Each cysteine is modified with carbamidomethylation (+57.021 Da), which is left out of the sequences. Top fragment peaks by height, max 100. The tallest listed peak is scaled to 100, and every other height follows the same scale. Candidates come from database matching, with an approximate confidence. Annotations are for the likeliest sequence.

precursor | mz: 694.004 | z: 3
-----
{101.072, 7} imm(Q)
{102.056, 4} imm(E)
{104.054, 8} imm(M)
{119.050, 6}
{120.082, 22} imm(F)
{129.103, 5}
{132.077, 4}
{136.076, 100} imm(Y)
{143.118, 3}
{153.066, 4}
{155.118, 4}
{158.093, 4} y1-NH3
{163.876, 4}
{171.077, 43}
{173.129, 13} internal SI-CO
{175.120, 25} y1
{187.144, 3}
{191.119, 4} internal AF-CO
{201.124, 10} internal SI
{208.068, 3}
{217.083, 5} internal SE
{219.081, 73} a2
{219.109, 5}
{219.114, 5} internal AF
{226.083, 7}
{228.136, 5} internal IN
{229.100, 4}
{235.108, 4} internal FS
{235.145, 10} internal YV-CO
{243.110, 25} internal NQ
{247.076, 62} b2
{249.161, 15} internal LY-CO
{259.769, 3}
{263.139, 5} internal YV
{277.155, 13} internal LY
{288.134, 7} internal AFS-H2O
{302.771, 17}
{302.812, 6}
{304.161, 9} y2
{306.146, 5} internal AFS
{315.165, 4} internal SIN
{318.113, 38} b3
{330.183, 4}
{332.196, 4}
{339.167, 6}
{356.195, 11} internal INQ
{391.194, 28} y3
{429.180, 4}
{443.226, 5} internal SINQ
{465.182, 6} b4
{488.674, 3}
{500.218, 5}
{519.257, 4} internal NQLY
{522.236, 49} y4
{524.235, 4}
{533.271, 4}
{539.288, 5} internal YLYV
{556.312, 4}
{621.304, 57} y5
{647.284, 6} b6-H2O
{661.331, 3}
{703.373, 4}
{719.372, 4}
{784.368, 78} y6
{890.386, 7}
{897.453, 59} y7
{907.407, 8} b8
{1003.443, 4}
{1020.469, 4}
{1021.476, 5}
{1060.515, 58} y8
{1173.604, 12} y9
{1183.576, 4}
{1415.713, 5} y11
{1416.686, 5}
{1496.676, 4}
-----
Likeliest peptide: DMAFSINQLYLYVMSER
Confidence: firm
Close rivals: none in contention
PTMs: none
Chemical formula: C93H142N22O28S2
Theoretical neutral mass: 2078.9805 Da
Bond coverage: 13 of 16
Measured neutral mass: 2078.990 Da
Order taken from the database: D1-M2, S5-I6, N7-Q8

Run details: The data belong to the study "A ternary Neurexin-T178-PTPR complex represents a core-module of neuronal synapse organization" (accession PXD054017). The study covers Mus musculus and Rattus norvegicus. The proteins had been digested by trypsin. Fragmentation: HCD.